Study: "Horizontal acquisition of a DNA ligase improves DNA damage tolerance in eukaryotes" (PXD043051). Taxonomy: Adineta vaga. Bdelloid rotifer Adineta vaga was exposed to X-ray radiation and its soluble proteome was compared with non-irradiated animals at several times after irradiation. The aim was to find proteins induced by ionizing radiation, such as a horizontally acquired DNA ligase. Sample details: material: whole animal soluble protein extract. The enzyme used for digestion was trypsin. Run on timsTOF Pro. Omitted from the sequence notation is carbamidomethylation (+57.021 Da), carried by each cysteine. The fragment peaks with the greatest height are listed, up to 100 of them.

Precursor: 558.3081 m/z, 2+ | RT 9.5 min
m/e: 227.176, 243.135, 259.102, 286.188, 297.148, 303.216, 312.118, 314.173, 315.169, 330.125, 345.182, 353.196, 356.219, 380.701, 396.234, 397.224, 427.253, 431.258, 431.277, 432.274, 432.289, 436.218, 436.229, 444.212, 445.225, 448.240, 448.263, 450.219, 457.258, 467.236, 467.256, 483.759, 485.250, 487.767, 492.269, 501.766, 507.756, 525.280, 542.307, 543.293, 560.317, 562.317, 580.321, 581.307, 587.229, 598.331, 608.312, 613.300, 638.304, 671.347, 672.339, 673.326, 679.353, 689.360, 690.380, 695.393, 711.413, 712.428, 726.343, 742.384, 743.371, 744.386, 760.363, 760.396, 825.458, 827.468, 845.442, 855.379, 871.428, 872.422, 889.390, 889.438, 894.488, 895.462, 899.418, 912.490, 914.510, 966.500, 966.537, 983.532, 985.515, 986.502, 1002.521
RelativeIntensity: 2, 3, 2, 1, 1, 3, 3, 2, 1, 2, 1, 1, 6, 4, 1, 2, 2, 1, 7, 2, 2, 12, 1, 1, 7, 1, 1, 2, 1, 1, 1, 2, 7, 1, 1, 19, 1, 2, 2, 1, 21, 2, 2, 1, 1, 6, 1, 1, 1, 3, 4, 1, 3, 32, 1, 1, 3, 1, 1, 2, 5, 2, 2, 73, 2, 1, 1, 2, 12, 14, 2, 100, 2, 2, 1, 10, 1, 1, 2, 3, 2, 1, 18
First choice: LLEAEEQKR, confident, 99%
Calculated mass: 1114.5982 Da
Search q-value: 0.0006
Observed mass: 1114.602 Da
Peak assignments: {"227.176": "b2", "243.135": "internal LE", "286.188": "y2-NH3", "303.216": "y2", "314.173": "internal LEA", "345.182": "y5^2+", "356.219": "b3", "380.701": "y6^2+", "427.253": "b4", "431.277": "y3", "436.218": "y7-H2O^2+", "445.225": "y7^2+", "501.766": "y8^2+", "542.307": "y4-H2O", "543.293": "y4-NH3", "560.317": "y4", "671.347": "y5-H2O", "672.339": "y5-NH3", "689.360": "y5", "742.384": "y6-H2O", "743.371": "y6-NH3", "760.396": "y6", "871.428": "y7-H2O", "872.422": "y7-NH3", "889.438": "y7", "1002.521": "y8"}